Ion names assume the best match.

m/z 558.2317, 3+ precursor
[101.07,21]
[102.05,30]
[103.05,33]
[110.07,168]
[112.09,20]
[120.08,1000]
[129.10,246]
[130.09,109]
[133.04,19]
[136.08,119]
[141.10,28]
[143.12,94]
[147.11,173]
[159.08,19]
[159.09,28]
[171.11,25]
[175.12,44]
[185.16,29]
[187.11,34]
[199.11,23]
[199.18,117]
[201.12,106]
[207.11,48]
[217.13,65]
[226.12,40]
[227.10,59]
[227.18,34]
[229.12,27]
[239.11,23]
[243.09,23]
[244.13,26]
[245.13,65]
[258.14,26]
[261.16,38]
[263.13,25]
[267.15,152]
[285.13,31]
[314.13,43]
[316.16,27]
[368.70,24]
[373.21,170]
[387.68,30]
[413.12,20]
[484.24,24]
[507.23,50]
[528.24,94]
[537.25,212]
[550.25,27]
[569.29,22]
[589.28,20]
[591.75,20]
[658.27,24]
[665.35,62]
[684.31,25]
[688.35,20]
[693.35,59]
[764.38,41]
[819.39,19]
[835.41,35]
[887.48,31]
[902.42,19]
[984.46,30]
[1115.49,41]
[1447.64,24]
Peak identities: imm(E) at 102.05; imm(H) at 110.07; imm(F) at 120.08; y1-H2O at 129.10; y1-NH3 at 130.09; imm(C(cam)) at 133.04; y1 at 147.11; y3^2+ at 187.11; int. EP-CO at 199.11; int. EP at 227.10; y2-H2O at 258.14; a2 at 267.15; int. SEP at 314.13; y3 at 373.21; int. DC(cam)H at 413.12; y4-H2O at 484.24; y5 at 589.28; y6 at 688.35; y7 at 819.39; y8-CH4SO at 902.42
Interpretation: FFDC(cam)HM(ox)MVSEPEK
Match probability: 0.80
Not ruled out: FFDC(cam)HMM(ox)VSEPEK (confidence 0.05)
Same sequence; the site is what is uncertain.
From protein: Ribulose-phosphate 3-epimerase (DASC09_033310, A0AAV5QN01) | Measured neutral mass: 1671.673 Da

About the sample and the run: Biological source: Saccharomycopsis capsularis. Experimental condition: strain: Y-17639; genotype: wild type; material: cells; medium: YM agar; time: 24 days; condition: sporulation. For digestion, trypsin was used. What were the spectra measured on? Q Exactive. Fragments with a clear isotope pattern were recalculated as singly charged ions.